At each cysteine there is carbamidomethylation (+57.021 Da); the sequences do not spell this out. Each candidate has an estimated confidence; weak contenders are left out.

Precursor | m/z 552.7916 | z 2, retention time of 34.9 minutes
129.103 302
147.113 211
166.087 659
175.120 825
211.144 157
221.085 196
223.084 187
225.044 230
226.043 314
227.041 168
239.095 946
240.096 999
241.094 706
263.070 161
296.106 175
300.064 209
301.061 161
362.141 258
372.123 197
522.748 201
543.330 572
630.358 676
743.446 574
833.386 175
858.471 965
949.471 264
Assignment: VM(ox)DLSPTGIR (prob. 0.99)
Theoretical neutral mass: 1103.5645 Da; Bond coverage: 5 of 9; Protein match: Methionine adenosyltransferase (metK, Q57AA5); Position in protein: 366-375; Protein's organism: Brucella abortus
Labelled peaks: 175.120 (y1), 362.141 (b3), 543.330 (y5), 630.358 (y6), 743.446 (y7), 858.471 (y8)

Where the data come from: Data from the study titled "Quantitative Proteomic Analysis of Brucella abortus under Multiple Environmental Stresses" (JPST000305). organism=Brucella abortus. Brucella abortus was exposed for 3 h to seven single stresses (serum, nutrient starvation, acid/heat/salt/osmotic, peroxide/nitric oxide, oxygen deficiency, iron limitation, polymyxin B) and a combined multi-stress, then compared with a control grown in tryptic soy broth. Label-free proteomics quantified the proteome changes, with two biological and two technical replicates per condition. Recorded for this sample: strain: 104-M; material: cells. The enzyme used for digestion was trypsin. For these measurements the instrument was Q Exactive.